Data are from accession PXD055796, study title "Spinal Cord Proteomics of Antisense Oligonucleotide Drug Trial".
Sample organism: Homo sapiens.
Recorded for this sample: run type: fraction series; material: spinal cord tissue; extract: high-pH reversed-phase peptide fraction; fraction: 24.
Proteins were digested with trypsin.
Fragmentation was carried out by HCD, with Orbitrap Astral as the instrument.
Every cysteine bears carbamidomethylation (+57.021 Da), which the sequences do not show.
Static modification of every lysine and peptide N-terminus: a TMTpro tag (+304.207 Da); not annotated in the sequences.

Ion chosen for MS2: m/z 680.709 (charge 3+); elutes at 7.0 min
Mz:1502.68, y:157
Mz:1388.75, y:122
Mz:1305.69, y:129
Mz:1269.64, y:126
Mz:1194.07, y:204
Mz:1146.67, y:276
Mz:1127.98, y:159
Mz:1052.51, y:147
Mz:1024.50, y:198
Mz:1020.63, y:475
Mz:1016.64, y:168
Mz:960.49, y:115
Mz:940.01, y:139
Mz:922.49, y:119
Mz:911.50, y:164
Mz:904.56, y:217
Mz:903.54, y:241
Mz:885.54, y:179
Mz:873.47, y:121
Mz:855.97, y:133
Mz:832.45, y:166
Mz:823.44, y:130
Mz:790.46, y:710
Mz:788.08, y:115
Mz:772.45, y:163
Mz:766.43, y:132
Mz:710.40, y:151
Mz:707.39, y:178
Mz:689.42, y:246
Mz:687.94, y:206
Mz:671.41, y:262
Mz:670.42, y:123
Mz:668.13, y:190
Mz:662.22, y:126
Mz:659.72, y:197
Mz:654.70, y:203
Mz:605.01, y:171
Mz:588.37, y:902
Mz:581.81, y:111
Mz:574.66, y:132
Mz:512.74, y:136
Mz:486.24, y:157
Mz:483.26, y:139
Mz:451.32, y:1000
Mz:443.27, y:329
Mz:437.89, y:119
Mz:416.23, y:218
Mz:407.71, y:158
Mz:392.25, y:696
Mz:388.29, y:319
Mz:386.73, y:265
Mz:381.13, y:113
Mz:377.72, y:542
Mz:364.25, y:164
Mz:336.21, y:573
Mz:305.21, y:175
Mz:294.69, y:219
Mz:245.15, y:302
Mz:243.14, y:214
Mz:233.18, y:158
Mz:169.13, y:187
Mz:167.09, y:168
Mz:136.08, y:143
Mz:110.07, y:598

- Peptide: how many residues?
  12 residues long.

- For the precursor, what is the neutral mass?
  Computed: 2039.105 Da. Method: (m/z − 1.00728) × 3.

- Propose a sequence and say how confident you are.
  SPVTTLLECM[Oxidation]HK
Estimated confidence: secure, 99%
Other possibilities: -

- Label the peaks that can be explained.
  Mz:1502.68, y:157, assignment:unassigned
Mz:1388.75, y:122, assignment:y(9)-CH4SO
Mz:1305.69, y:129, assignment:b(9)
Mz:1269.64, y:126, assignment:unassigned
Mz:1194.07, y:204, assignment:unassigned
Mz:1146.67, y:276, assignment:unassigned
Mz:1127.98, y:159, assignment:unassigned
Mz:1052.51, y:147, assignment:unassigned
Mz:1024.50, y:198, assignment:y(5)
Mz:1020.63, y:475, assignment:unassigned
Mz:1016.64, y:168, assignment:b(7)
Mz:960.49, y:115, assignment:y(5)-CH4SO
Mz:940.01, y:139, assignment:unassigned
Mz:922.49, y:119, assignment:unassigned
Mz:911.50, y:164, assignment:unassigned
Mz:904.56, y:217, assignment:unassigned
Mz:903.54, y:241, assignment:b(6)
Mz:885.54, y:179, assignment:b(6)-H2O
Mz:873.47, y:121, assignment:unassigned
Mz:855.97, y:133, assignment:unassigned
Mz:832.45, y:166, assignment:unassigned
Mz:823.44, y:130, assignment:unassigned
Mz:790.46, y:710, assignment:b(5)
Mz:788.08, y:115, assignment:unassigned
Mz:772.45, y:163, assignment:b(5)-H2O
Mz:766.43, y:132, assignment:unassigned
Mz:710.40, y:151, assignment:unassigned
Mz:707.39, y:178, assignment:unassigned
Mz:689.42, y:246, assignment:b(4)
Mz:687.94, y:206, assignment:unassigned
Mz:671.41, y:262, assignment:b(4)-H2O
Mz:670.42, y:123, assignment:unassigned
Mz:668.13, y:190, assignment:unassigned
Mz:662.22, y:126, assignment:unassigned
Mz:659.72, y:197, assignment:unassigned
Mz:654.70, y:203, assignment:unassigned
Mz:605.01, y:171, assignment:unassigned
Mz:588.37, y:902, assignment:b(3)
Mz:581.81, y:111, assignment:unassigned
Mz:574.66, y:132, assignment:unassigned
Mz:512.74, y:136, assignment:y(5) 2+
Mz:486.24, y:157, assignment:unassigned
Mz:483.26, y:139, assignment:unassigned
Mz:451.32, y:1000, assignment:y(1)
Mz:443.27, y:329, assignment:unassigned
Mz:437.89, y:119, assignment:unassigned
Mz:416.23, y:218, assignment:unassigned
Mz:407.71, y:158, assignment:unassigned
Mz:392.25, y:696, assignment:b(1)
Mz:388.29, y:319, assignment:unassigned
Mz:386.73, y:265, assignment:unassigned
Mz:381.13, y:113, assignment:unassigned
Mz:377.72, y:542, assignment:unassigned
Mz:364.25, y:164, assignment:a(1)
Mz:336.21, y:573, assignment:unassigned
Mz:305.21, y:175, assignment:whole tag
Mz:294.69, y:219, assignment:y(2) 2+
Mz:245.15, y:302, assignment:unassigned
Mz:243.14, y:214, assignment:unassigned
Mz:233.18, y:158, assignment:unassigned
Mz:169.13, y:187, assignment:unassigned
Mz:167.09, y:168, assignment:unassigned
Mz:136.08, y:143, assignment:unassigned
Mz:110.07, y:598, assignment:imm(H)

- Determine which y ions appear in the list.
  y1, y2 and y5.

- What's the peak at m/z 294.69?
  The ion y(2) 2+ gives the peak at m/z 294.69; it corresponds to the last 2 residues (HK), charge 2+.